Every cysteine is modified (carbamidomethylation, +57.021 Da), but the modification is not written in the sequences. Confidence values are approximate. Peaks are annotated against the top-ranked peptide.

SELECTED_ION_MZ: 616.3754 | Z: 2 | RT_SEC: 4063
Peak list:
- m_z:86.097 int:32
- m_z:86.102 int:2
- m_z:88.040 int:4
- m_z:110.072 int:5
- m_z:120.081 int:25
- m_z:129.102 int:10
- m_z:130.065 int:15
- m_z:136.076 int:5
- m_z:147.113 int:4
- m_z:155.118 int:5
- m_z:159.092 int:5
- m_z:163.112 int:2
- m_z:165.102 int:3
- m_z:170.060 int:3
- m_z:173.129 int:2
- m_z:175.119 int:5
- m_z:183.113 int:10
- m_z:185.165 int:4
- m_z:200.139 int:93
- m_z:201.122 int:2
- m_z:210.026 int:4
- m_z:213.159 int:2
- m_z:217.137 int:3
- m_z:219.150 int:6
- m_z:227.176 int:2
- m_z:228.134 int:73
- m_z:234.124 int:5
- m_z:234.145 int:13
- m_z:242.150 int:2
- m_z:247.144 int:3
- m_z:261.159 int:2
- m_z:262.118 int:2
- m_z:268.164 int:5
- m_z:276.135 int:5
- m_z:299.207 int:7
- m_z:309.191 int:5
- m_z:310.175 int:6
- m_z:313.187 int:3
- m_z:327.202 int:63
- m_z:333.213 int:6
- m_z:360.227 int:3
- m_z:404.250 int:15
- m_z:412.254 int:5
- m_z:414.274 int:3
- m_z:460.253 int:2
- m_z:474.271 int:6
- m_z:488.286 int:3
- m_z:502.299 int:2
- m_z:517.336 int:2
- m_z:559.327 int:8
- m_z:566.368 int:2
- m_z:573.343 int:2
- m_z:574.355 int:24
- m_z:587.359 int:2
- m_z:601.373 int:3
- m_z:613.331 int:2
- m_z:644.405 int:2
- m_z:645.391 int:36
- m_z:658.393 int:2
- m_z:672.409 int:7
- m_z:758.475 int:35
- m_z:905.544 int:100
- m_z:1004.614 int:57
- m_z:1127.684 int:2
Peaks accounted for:
- 86.097: imm(L/I)
- 120.081: imm(F)
- 129.102: y(1)-H2O+
- 147.113: y(1)+
- 185.165: int LV-CO
- 200.139: a(2)+
- 213.159: int LV
- 219.150: int VF-CO
- 228.134: b(2)+
- 234.145: y(2)+
- 242.150: int LAG
- 247.144: int VF
- 261.159: int FL
- 299.207: a(3)+
- 309.191: b(3)-H2O+
- 310.175: b(3)-NH3+
- 313.187: int AGIA
- 327.202: b(3)+
- 333.213: y(3)+
- 360.227: int LVF
- 404.250: y(4)+
- 474.271: b(4)+
- 517.336: y(5)+
- 574.355: y(6)+
- 587.359: b(5)+
- 645.391: y(7)+
- 658.393: b(6)+
- 758.475: y(8)+
- 905.544: y(9)+
- 1004.614: y(10)+
Rank 1: NLVFLAGIAVSK
ID confidence: very high
Elemental formula: C58H98N14O15
Monoisotopic mass: 1230.7336 Da
Explained intensity: 83%
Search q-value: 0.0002
Order not shown by the fragments: N1-L2

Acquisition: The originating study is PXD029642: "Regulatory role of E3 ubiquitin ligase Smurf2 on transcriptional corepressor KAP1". The origin of the sample is Homo sapiens. Sample details: strain: HEK293T; material: cells; genotype: FLAG-KAP1 overexpression. enzyme=trypsin. The instrument was Q Exactive, and the fragmentation method was HCD.